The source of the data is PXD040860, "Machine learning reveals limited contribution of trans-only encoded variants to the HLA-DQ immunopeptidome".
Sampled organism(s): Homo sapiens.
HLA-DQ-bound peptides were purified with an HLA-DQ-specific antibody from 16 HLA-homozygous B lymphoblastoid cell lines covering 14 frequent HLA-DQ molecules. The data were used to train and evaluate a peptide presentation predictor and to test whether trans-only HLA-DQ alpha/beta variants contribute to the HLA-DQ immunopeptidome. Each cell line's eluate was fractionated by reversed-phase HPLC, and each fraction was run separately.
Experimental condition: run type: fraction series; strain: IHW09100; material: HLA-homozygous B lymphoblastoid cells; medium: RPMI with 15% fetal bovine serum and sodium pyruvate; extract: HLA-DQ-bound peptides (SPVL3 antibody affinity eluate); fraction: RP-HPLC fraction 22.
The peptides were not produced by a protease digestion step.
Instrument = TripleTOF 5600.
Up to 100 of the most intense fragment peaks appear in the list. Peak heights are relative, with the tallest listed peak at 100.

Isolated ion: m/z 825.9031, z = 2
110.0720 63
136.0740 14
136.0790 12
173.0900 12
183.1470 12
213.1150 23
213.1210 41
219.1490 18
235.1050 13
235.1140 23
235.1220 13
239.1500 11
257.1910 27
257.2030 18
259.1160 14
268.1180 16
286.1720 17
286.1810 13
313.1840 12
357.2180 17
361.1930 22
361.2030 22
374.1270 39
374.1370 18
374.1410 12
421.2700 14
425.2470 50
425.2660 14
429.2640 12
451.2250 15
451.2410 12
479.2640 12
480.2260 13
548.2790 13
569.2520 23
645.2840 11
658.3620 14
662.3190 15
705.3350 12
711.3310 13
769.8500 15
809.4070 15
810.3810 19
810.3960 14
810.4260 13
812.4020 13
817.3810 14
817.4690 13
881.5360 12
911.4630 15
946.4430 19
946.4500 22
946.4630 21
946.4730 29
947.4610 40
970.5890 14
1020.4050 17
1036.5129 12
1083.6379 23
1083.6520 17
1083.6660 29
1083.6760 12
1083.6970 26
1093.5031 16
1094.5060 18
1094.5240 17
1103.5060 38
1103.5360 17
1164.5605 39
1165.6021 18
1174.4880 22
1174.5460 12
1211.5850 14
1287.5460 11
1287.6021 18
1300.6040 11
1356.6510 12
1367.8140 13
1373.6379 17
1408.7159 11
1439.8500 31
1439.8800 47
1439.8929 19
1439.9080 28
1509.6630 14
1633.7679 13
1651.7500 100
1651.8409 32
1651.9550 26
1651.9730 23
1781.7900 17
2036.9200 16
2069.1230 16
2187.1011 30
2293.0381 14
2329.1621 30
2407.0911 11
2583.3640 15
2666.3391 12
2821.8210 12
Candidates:
  SGNDIAFHFNPRFE [90%]
PTMs: none
Molecular formula: C75H103N21O22
Matched intensity: 18%
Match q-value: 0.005
Observed mass: 1649.792 Da
Ions assigned:
m/z 451.23: y3
m/z 548.28: y4
m/z 662.32: y5
m/z 809.41: y6
m/z 946.45: y7
m/z 1093.50: y8
m/z 1164.56: y9
m/z 374.13: b4
m/z 705.34: b7
m/z 1103.51: b10
m/z 1356.65: b12
m/z 645.28: y5-NH3
m/z 817.38: parent-NH3++
m/z 110.07: imm H
m/z 1094.51: y8 isotope
m/z 1094.52: y8 isotope